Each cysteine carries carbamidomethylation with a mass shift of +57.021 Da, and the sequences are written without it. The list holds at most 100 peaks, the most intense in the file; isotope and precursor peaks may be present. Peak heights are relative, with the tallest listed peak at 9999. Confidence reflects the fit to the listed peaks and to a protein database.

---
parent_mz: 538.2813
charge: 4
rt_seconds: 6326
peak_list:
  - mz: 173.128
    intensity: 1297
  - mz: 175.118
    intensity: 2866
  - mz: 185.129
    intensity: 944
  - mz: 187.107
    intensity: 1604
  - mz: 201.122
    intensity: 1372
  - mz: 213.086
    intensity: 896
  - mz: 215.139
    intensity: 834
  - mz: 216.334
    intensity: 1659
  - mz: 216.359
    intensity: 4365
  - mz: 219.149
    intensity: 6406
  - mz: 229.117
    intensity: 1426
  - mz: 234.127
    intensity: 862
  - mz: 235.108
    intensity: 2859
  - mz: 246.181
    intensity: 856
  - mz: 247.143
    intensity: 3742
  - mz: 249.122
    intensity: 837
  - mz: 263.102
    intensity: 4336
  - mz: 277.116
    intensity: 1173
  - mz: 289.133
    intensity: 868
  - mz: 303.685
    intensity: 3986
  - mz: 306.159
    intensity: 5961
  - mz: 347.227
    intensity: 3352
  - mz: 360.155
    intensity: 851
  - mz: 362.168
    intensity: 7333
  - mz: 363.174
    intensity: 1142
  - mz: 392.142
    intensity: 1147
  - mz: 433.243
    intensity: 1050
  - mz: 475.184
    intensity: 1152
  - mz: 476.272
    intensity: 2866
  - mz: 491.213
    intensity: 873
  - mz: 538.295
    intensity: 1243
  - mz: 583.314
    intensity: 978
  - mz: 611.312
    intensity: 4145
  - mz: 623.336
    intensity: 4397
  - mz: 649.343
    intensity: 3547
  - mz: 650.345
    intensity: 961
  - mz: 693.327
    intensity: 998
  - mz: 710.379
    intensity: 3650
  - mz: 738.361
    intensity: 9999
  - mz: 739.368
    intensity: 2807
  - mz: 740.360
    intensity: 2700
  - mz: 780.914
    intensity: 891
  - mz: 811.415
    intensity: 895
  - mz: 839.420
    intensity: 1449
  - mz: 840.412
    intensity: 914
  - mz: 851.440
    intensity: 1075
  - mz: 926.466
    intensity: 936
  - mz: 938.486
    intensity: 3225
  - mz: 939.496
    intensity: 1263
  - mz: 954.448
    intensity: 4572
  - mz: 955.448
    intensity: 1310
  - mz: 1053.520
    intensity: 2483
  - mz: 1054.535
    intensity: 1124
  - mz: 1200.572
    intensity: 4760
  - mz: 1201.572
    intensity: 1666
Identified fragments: 246.18 -> y2 +VK, 347.23 -> y3 +T, 476.27 -> y4 +E, 623.34 -> y5 +F, 738.36 -> y6 +D, 851.44 -> y7 +L, 780.91 -> y13++, 247.14 -> b2 +VF, 362.17 -> b3 +D, 1200.57 -> b10, 1053.52 -> b9-H2O, 219.15 -> a2, 173.13 -> int TV-CO, 201.12 -> int TV, 229.12 -> int VE, 235.11 -> int FD-CO, 249.12 -> int FE-CO, 263.10 -> int FD, 277.12 -> int FE, 392.14 -> int DFE, 491.21 -> int FDVE, 611.31 -> int PIRDE, 710.38 -> int PIRDEV, 363.17 -> b3 13C, 739.37 -> y6 13C, 1201.57 -> b10 13C
Peptide: VFDVEPIRDEVLDFETVK
Est. probability: 99%
Modified residues: none | Elemental formula: C98H152N22O32 | Calculated monoisotopic mass: 2149.0943 Da | Precursor mass error: +0.8 ppm | Matched intensity: 59% | Protein: Formate acetyltransferase (pfl, Q59934) | Position in protein: 459-476 | Species: Streptococcus mutans | Order taken from the database: V1-F2, V4-E5, P6-E10, V17-K18

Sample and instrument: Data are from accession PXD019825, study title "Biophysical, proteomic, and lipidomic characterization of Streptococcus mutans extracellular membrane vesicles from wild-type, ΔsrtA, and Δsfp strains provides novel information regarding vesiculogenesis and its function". organism=Streptococcus mutans serotype C. Proteins were subjected to digestion with trypsin. Instrument for these spectra: Q Exactive HF.